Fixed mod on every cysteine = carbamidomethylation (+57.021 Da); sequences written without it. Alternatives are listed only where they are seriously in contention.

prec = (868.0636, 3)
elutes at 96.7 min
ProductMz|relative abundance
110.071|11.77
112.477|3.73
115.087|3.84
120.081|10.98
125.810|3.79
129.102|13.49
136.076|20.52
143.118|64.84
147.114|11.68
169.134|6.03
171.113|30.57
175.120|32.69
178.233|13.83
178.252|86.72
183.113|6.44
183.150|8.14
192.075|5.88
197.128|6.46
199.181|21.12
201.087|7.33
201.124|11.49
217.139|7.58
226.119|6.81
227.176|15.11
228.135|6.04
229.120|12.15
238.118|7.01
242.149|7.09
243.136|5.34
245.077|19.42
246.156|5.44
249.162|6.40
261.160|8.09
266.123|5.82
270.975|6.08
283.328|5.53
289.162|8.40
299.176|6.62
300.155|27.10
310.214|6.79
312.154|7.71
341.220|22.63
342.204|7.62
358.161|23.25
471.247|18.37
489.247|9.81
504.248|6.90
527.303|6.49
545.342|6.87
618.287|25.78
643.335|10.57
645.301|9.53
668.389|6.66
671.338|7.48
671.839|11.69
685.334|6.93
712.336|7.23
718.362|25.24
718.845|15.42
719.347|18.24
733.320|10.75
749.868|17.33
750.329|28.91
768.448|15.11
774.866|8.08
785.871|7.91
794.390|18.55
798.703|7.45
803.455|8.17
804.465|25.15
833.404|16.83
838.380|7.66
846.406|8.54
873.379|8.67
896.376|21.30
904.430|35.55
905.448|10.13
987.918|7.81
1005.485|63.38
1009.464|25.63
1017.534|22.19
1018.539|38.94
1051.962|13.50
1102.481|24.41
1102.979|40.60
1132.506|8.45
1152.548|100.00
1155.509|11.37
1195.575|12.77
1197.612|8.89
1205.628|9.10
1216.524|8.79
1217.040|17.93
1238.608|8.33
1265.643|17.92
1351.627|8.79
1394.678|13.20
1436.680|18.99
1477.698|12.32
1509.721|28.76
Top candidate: GIEVTEEVMDGPQSVIYDEAENR plus a sodium ion in place of a proton (+21.982 Da), site not determined (very likely, 90%)
Identified fragments:
| m/z | ion |
|---|---|
| 136.076 | imm. Y |
| 143.118 | a_2 |
| 171.113 | b_2 |
| 175.120 | y_1 |
| 289.162 | y_2 |
| 300.155 | b_3 |
| 342.204 | internal IEV |
| 358.161 | y_6-H2O²⁺ |
| 489.247 | y_4 |
| 618.287 | y_5 |
| 733.320 | y_6 |
| 873.379 | y_15²⁺ |
| 896.376 | y_7 |
| 1009.464 | y_8 |
| 1051.962 | y_18²⁺ |
| 1102.481 | y_19²⁺ |
| 1102.979 | y_19²⁺ isotope |
| 1195.575 | y_10 |
| 1216.524 | y_21²⁺ |
| 1477.698 | y_13 |

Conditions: organism=Moorella thermoacetica ATCC 39073. Sample details: strain: ATCC 39073. Enzymatic digestion was performed using trypsin. Spectra were recorded on Orbitrap Fusion Lumos using HCD fragmentation.